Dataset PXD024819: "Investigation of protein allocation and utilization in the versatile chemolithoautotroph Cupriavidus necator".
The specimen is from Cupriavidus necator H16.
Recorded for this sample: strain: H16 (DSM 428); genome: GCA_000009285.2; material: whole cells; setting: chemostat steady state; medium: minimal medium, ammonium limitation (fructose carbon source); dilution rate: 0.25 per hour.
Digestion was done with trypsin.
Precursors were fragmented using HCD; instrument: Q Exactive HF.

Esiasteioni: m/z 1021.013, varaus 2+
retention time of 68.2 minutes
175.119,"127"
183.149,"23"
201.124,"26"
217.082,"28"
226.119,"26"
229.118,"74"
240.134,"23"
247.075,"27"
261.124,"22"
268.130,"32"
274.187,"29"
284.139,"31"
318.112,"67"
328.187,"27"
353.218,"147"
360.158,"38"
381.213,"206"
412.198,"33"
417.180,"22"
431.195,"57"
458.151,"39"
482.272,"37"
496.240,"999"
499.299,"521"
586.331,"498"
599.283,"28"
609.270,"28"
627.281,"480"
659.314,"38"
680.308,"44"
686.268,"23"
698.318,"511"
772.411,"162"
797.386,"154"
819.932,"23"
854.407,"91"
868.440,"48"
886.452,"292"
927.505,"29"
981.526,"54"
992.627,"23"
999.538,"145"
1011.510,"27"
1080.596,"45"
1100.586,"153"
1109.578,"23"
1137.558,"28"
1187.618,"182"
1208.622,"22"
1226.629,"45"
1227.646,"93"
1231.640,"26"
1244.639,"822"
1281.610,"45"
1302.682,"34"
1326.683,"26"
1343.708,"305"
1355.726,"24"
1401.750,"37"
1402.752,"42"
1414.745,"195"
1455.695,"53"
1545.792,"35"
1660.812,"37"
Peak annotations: 175.119 y1 | 274.187 y2 | 499.299 y4 | 586.331 y5 | 772.411 y6 | 886.452 y7 | 999.538 y8 | 1100.586 y9 | 1187.618 y10 | 1244.639 y11 | 1343.708 y12 | 1414.745 y13 | 1545.792 y14 | 1660.812 y15 | 268.130 b3 | 381.213 b4 | 496.240 b5 | 627.281 b6 | 698.318 b7 | 797.386 b8 | 854.407 b9 | 1455.695 b14 | 482.272 y4-NH3 | 868.440 y7-H2O | 981.526 y8-H2O | 1226.629 y11-H2O | 1326.683 y12-NH3 | 609.270 b6-H2O | 680.308 b7-H2O | 1137.558 b12-H2O | 240.134 a3 | 353.218 a4 | 599.283 a6 | 201.124 int. ID-CO | 226.119 int. PQ | 229.118 int. ID | 247.075 int. DM | 318.112 int. DMA | 328.187 int. VID | 360.158 int. IDM | 417.180 int. DMAV | 431.195 int. IDMA
Proposed sequence: [Gln->pyro-Glu]-QGVIDMAVGSTINWSPQVR (99%)
Chemical formula: C89H141N25O28S
Calculated mass: 2040.0099 Da
From protein: DctP family TRAP transporter solute-binding subunit (H16_A1328, Q0KC03)
Protein positions: 88-106
Taxon: Cupriavidus necator
Precursor neutral mass: 2040.011 Da
Order not fixed by the main ion series: Q1-V3, P16-Q17